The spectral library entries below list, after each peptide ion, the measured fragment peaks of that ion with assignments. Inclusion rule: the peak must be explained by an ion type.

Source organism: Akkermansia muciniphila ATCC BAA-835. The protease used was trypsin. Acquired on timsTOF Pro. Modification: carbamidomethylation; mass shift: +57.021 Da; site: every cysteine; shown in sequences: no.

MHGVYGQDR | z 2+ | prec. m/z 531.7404
241.106  3% = a2; 269.107  17% = b2; 326.127  14% = b3; 425.193  26% = b4; 475.223  11% = y4; 588.257  7% = b5;
638.287  32% = y5; 737.353  17% = y6; 794.374  100% = y7; 888.357  10% = b8; 931.435  57% = y8; 1062.474  94% = parent
Probability: 0.99

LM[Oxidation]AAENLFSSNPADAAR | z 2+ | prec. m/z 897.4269
243.115  2% = b2-H2O; 317.194  7% = y3; 332.159  5% = b3; 532.250  3% = b5; 600.305  21% = y6; 629.262  2% = b6-NH3;
646.282  11% = b6; 714.345  8% = y7; 758.855  2% = y15-NH3 2+; 759.367  14% = b7; 767.367  4% = y15 2+; 801.381  5% = y8;
802.385  5% = y8 M+1; 865.425  7% = parent-CH4SO 2+; 888.914  5% = parent-NH3 2+; 906.442  2% = b8; 993.475  2% = b9; 1035.491  9% = y10;
1793.845  100% = parent
Probability: 0.99